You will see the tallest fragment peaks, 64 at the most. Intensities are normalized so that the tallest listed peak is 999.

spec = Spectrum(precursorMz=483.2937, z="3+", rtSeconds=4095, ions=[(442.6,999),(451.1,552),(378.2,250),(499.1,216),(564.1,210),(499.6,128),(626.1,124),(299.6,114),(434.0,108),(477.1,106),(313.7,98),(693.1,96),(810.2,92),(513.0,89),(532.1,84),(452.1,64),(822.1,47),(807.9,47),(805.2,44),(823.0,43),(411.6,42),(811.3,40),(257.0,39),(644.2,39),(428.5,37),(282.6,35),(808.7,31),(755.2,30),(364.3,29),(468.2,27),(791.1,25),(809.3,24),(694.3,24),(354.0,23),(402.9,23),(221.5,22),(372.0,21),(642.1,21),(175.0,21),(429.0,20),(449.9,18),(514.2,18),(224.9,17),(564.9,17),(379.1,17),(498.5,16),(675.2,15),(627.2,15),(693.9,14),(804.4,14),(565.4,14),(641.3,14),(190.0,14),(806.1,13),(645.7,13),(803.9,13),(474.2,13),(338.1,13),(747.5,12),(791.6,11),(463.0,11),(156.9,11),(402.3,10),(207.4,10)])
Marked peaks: y1 at 451.1; y2 at 564.1; y2++ at 282.6; y3 at 693.1; y4++ at 411.6; y5++ at 468.2; b1++ at 221.5; b2 at 513.0; b2++ at 257.0; b3 at 626.1; b3++ at 313.7; b4 at 755.2; b4++ at 378.2; b5++ at 442.6; b6++ at 499.1; y4-NH3 at 805.2; y1-NH3 or b5-H2O++ at 434.0; parent-H2O+++ at 477.1; y1 iso1 at 452.1; b2 iso1 at 514.2; y2 iso1 at 564.9; b3 iso1 at 627.2; y4-NH3 iso1 at 806.1
Candidate sequences:
* (tmtpro)-HAIEELK(tmtpro) | fairly high, 95%
Calculated mass: 1446.8692 Da
Matched intensity: 73%
Cleavages seen: 6 of 6
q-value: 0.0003
Species: Bacillus phage
Order not shown by the fragments: none

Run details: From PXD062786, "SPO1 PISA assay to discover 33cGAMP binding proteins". Origin (species): Bacillus phage SPO1. The study asks which proteins in Bacillus phage SPO1-infected cell lysate bind the bacterial immune signal 3′3′-cGAMP, as part of discovering the anti-CBASS protein Acb4. Lysates were incubated with buffer, 3′3′-cGAMP or 3′3′-cGG, heated across a temperature gradient, and the soluble proteins were compared by TMT-multiplexed proteome integral solubility alteration (PISA) proteomics. The sample: material: phage-infected cell lysate; extract: soluble protein after heat treatment (PISA); multiplexed conditions: buffer control, 3′3′-cGAMP 200 µM, 3′3′-cGG 200 µM; heat gradient 48–58 °C. Enzyme used for proteolysis: trypsin. Note that the data were acquired on Orbitrap Eclipse with CID fragmentation. Low-resolution MS/MS; allow 0.5 m/z on fragment masses.